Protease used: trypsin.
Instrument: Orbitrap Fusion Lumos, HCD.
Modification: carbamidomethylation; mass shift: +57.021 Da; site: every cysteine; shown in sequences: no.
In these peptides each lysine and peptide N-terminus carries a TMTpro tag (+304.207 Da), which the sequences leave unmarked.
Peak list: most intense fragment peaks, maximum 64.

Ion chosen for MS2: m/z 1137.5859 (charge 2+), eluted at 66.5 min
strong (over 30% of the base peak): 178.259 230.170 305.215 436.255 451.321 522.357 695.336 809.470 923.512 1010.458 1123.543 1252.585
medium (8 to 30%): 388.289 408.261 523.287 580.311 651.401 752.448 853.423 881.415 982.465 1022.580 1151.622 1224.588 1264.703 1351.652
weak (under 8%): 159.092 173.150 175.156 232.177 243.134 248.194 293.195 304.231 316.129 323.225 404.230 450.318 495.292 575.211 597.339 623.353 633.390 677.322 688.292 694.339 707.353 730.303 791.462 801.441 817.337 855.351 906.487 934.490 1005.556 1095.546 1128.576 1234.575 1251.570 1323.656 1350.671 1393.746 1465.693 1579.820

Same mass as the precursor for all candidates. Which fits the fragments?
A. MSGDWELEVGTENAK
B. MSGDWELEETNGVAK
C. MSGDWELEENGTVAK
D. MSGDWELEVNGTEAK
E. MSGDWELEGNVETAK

D
The b and y ion matches total 17 for A, 15 for B, 15 for C, 21 for D and 16 for E.

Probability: 99%
Peaks accounted for:
159.092 → Imm-W
243.134 → EL internal
305.215 → cleaved tag
316.129 → WE internal
408.261 → a1+
436.255 → b1+
451.321 → y1+
495.292 → a2+
522.357 → y2+
523.287 → b2+
580.311 → b3+
633.390 → y3-H2O+
651.401 → y3+
677.322 → b4-H2O+
695.336 → b4+
752.448 → y4+
791.462 → y5-H2O+
809.470 → y5+
853.423 → a5+
881.415 → b5+
906.487 → y6-NH3+
923.512 → y6+
982.465 → a6+
1005.556 → y7-NH3+
1010.458 → b6+
1022.580 → y7+
1095.546 → a7+
1123.543 → b7+
1128.576 → parent-H2O++
1151.622 → y8+
1224.588 → a8+
1234.575 → b8-H2O+
1252.585 → b8+
1264.703 → y9+
1323.656 → a9+
1351.652 → b9+
1393.746 → y10+
1465.693 → b10+
1579.820 → y11+